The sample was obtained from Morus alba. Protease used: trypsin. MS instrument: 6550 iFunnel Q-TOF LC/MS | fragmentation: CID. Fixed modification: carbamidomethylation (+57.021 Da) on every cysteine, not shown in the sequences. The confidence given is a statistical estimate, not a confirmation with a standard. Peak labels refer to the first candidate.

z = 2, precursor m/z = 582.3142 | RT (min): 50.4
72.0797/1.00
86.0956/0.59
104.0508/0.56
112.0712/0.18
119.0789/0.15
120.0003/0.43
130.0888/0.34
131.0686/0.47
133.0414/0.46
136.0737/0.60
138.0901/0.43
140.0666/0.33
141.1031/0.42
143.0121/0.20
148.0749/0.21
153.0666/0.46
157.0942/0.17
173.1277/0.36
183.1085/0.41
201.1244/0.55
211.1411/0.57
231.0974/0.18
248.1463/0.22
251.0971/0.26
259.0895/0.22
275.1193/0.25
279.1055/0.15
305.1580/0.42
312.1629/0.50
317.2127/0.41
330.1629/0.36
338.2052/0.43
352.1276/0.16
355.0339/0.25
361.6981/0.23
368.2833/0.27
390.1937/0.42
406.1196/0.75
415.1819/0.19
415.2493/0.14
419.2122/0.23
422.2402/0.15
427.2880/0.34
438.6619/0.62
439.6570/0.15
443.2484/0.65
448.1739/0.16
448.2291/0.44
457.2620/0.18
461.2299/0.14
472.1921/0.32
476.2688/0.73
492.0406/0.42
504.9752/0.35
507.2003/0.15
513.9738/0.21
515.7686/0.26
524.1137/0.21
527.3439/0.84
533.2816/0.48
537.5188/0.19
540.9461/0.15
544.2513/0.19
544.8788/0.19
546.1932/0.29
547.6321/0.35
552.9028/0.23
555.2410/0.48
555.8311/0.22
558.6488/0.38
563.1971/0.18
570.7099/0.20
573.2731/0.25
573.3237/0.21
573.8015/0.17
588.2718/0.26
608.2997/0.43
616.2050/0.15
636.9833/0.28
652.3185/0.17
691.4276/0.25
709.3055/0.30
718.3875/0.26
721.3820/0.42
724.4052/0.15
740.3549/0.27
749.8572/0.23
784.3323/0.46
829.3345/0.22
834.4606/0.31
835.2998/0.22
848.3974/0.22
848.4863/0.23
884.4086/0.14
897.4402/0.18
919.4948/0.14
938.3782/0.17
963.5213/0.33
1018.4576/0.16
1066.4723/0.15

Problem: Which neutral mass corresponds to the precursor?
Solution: 1162.614 Da; that is (m/z − 1.00728) times 2.

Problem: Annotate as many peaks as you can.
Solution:
y3 +DQK 390.1937
y4 +A 461.2299
y5 +F 608.2997
y6 +I 721.3820
y7 +L 834.4606
y8 +E 963.5213
b2 +VT 201.1244
b3 +E 330.1629
b4 +L 443.2484
y1-NH3 130.0888
b2-H2O 183.1085
a2 173.1277
a4 415.2493
prec-H2O^2+ 573.3237
prec-NH3^2+ 573.8015
imm(V) 72.0797
imm(L/I) 86.0956

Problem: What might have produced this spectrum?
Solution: VTELIFADQK
Confidence: high, 90%

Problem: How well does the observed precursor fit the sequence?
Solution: We calculate m/z 582.3190, so the error is -8.2 ppm.

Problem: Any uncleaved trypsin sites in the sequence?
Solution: None present.